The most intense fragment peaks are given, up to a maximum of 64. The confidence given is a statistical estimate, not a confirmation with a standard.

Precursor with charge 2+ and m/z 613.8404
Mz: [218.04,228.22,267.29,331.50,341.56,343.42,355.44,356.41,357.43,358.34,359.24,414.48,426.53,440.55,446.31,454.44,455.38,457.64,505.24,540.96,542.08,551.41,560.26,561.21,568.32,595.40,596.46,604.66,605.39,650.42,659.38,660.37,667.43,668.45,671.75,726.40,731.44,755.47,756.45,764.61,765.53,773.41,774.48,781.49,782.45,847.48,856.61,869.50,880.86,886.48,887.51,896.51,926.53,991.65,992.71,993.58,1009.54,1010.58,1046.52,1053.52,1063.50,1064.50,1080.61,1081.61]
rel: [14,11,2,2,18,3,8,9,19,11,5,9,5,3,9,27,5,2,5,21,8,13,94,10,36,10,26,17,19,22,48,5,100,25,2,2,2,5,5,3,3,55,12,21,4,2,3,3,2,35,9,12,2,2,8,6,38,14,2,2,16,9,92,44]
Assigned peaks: y2 at 218.04, y4 at 446.31, y5 at 560.26, y6 at 659.38, y7 at 773.41, y8 at 886.48, b2 at 228.22, b4 at 454.44, b5 at 568.32, b6 at 667.43, b7 at 781.49, b8 at 896.51, b9 at 1009.54, b10 at 1080.61, y7-18 at 755.47, y8-17 at 869.50, b5-17 at 551.41, b6-17 at 650.42, b9-18 at 991.65, b10-17 at 1063.50, precursor-18^2 at 604.66, b4 13C at 455.38, y5 13C at 561.21, y6 13C at 660.37, b6 13C at 668.45, y7 13C at 774.48, b7 13C at 782.45, y8 13C at 887.51, b9 13C at 1010.58, b10-17 13C at 1064.50, b10 13C at 1081.61
Candidate: VQILNVNDLAQ, 99%
Elemental formula: C53H91N15O18
Calculated monoisotopic mass: 1225.6667 Da
Intensity explained: 78%
Bonds covered: 9 of 10
Protein: Uncharacterized PIN and TRAM-domain containing protein slr1972 (slr1972, P74117)
Taxon: Synechocystis sp.
Measured neutral mass: 1225.666 Da
Peptide ends: one end was not made by the enzyme

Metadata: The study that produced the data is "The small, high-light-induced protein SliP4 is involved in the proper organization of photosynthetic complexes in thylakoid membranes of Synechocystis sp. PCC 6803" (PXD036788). The material is from Synechocystis sp. PCC 6803. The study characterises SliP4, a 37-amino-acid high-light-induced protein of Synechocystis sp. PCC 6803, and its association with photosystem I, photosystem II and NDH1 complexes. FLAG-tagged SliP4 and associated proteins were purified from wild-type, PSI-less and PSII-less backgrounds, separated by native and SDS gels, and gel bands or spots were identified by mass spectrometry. The digestion used trypsin. Measurements were performed with LTQ Orbitrap Velos as the instrument. Fragment tolerance: 0.5 m/z.